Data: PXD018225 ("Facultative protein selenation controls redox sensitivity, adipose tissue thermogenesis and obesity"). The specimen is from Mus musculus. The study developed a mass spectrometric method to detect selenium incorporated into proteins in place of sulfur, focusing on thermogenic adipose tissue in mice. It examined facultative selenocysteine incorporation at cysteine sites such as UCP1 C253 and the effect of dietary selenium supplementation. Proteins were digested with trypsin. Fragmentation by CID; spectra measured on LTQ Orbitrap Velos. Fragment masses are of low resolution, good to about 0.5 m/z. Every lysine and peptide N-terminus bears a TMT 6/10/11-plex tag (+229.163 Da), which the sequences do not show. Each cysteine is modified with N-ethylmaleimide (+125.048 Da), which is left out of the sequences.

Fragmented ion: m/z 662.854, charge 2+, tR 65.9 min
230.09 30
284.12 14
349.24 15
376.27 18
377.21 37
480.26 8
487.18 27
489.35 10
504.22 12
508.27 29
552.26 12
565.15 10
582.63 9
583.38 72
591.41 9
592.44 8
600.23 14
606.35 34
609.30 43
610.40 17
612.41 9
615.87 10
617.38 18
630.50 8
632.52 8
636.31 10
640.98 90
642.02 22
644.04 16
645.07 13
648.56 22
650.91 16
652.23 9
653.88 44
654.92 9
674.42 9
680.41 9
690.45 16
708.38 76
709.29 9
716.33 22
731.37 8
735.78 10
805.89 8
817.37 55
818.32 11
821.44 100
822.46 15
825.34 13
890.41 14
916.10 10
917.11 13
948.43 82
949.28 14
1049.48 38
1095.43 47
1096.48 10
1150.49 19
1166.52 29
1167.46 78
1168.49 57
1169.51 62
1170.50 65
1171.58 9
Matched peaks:
504.22	y(3)
617.38	y(4)
716.33	y(5)
817.37	y(6)
948.43	y(7)
377.21	b(1)
508.27	b(2)
609.30	b(3)
708.38	b(4)
821.44	b(5)
1049.48	b(6)
1150.49	b(7)
487.18	y(3)-NH3
600.23	y(4)-NH3
690.45	b(4)-H2O
349.24	a(1)
480.26	a(2)
680.41	a(4)
653.88	precursor-H2O++
610.40	b(3) iso1
709.29	b(4) iso1
818.32	y(6) iso1
822.46	b(5) iso1
949.28	y(7) iso1
First choice: FMTVLCTR - very strong, 99%
Calculated monoisotopic mass: 1323.6882 Da; Bond coverage: 7 of 7; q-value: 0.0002; Protein's organism: Mus musculus; Neutral mass: 1323.693 Da; Order not fixed by the main ion series: none